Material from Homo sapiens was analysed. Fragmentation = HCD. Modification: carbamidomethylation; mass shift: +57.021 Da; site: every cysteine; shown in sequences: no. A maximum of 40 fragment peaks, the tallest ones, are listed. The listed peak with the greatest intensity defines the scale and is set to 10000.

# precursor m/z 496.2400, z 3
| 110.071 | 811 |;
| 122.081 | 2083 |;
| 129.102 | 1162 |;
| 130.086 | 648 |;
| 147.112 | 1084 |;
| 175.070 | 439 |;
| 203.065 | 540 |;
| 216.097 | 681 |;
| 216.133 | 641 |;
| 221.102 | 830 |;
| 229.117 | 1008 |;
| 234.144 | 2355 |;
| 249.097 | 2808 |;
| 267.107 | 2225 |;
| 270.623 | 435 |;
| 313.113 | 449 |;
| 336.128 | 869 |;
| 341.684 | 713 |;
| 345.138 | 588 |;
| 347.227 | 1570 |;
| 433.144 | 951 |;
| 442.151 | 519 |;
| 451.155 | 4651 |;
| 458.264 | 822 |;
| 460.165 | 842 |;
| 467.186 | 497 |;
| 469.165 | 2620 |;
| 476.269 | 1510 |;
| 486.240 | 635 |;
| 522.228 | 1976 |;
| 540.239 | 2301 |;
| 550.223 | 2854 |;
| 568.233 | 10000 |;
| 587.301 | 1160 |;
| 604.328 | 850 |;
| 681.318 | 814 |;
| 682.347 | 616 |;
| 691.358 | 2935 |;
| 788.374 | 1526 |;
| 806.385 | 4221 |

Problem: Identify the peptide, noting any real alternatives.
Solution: EHSDVIDSQELSK
Confidence: probable

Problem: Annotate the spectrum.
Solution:
  110.07 Imm-H
  129.10 y1-H2O
  130.09 y1-NH3
  147.11 y1
  175.07 internal-SD-CO
  203.07 internal-SD
  216.10 internal-SQ
  216.13 y2-H2O
  229.12 internal-ID
  234.14 y2
  249.10 b2-H2O
  267.11 b2
  336.13 b3-H2O
  345.14 internal-SQE
  347.23 y3
  451.16 b4-H2O
  460.17 internal-DSQE
  469.17 b4
  476.27 y4
  540.24 a5
  550.22 b5-H2O
  568.23 b5
  587.30 y5-NH3
  604.33 y5
  681.32 b6
  691.36 y6
  788.37 y7-H2O
  806.39 y7

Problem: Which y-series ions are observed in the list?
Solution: y1, y2, y3, y4, y5, y6 and y7.

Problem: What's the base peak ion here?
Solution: m/z 568.233 = b5; the first 5 residues (EHSDV), charge 1+.

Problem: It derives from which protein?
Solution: Osteopontin (SPP1, P10451), residues 256 to 268.

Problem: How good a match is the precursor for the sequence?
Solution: Calculation gives m/z 496.2388, hence an error of +2.3 ppm.